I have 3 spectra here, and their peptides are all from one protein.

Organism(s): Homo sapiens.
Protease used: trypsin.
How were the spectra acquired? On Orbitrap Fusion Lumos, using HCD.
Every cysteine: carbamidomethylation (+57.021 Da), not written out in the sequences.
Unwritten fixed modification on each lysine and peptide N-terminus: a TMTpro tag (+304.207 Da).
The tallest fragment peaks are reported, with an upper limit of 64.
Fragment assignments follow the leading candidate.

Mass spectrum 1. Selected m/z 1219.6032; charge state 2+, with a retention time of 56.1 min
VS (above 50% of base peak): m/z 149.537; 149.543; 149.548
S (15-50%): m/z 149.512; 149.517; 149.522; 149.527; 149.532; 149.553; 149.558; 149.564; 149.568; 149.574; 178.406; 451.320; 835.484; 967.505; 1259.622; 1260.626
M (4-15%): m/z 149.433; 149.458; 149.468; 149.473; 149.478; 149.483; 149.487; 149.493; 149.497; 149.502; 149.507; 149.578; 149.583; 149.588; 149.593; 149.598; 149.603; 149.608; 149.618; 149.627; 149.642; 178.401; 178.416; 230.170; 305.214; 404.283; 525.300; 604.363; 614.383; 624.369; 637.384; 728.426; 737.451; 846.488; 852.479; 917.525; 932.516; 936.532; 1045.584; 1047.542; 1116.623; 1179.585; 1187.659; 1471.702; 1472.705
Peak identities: 451.320 is y1 +K; 614.383 is y2 +Y; 728.426 is y3 +N; 932.516 is y5 +GF; 1047.542 is y6 +D; 1259.622 is y8 +PD; 1471.702 is y10 +PD; 525.300 is b2 +GY; 624.369 is b3 +V; 737.451 is b4 +L; 852.479 is b5 +D; 967.505 is b6 +D; 1179.585 is b8 +PD; 305.214 is intact tag; 1260.626 is y8 M+1; 1472.705 is y10 M+1
Sequences that fit:
1) GYVLDDPDPDDGFNYK [0.99]

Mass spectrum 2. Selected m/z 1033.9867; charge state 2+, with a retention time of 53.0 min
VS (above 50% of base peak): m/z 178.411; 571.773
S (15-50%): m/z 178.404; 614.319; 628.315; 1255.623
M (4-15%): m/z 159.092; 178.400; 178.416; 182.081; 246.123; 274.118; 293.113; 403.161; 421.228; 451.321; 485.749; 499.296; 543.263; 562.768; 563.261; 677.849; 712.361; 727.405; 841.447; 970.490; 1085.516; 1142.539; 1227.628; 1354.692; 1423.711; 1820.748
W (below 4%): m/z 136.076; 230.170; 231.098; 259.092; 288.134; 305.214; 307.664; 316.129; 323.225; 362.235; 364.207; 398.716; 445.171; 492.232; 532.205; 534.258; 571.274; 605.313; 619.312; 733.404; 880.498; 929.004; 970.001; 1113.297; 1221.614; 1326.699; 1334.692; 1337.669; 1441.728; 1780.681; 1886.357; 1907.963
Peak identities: 182.081 is y1 +Y; 362.235 is b1 +G; 499.296 is b2 +H; 614.319 is b3 +D; 727.405 is b4 +L; 841.447 is b5 +N; 970.490 is b6 +E; 1085.516 is b7 +D; 543.263 is b7^2; 1142.539 is b8 +G; 571.773 is b8^2; 1255.623 is b9 +L; 628.315 is b9^2; 1354.692 is b10 +V; 677.849 is b10^2; 1441.728 is b11 +S; 293.113 is y2-18; 534.258 is b7-18^2; 562.768 is b8-18^2; 563.261 is b8-17^2; 619.312 is b9-18^2; 1337.669 is b10-17; 1423.711 is b11-18; 712.361 is b11-18^2; 1227.628 is a9; 1326.699 is a10; 231.098 is internal EE-28; 246.123 is internal SW-28; 259.092 is internal EE; 274.118 is internal SW; 288.134 is internal WE-28; 316.129 is internal WE; 403.161 is internal SWE; 445.171 is internal WEE; 532.205 is internal SWEE; 136.076 is imm Y; 159.092 is imm W; 305.214 is intact tag
Sequences that fit:
1) GHDLNEDGLVSWEEY [0.99]

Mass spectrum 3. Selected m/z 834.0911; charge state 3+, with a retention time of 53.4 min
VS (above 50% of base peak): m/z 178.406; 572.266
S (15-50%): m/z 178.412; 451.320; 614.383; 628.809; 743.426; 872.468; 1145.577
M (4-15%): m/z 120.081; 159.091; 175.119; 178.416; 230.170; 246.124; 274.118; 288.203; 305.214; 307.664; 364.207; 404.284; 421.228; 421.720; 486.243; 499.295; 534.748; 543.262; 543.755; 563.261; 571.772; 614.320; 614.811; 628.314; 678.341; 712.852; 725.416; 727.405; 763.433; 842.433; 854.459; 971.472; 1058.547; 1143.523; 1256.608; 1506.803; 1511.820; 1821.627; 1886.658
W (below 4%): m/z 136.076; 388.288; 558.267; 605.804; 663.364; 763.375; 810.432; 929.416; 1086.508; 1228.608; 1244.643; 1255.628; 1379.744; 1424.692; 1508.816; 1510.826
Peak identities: 451.320 is y1 +K; 614.383 is y2 +Y; 743.426 is y3 +E; 872.468 is y4 +E; 1058.547 is y5 +W; 1145.577 is y6 +S; 1244.643 is y7 +V; 499.295 is b2 +GH; 614.320 is b3 +D; 307.664 is b3^2; 727.405 is b4 +L; 364.207 is b4^2; 842.433 is b5 +N(deam); 421.720 is b5^2; 971.472 is b6 +E; 486.243 is b6^2; 1086.508 is b7 +D; 543.755 is b7^2; 1143.523 is b8 +G; 572.266 is b8^2; 1256.608 is b9 +L; 628.809 is b9^2; 678.341 is b10^2 +V; 725.416 is y3-18; 854.459 is y4-18; 534.748 is b7-18^2; 563.261 is b8-18^2; 1424.692 is b11-18; 712.852 is b11-18^2; 1228.608 is a9; 246.124 is internal SW-28; 274.118 is internal SW; 136.076 is imm Y; 159.091 is imm W; 305.214 is intact tag
Sequences that fit:
1) GHDLN(deam)EDGLVSWEEYK [0.99]

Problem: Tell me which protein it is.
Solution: Calumenin (CALU, O43852).

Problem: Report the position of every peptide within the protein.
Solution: GHDLNEDGLVSWEEY (115-129), GHDLNEDGLVSWEEYK (115-130), GYVLDDPDPDDGFNYK (135-150).

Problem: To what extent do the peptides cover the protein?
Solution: In residues: 32 of 315, or 10%.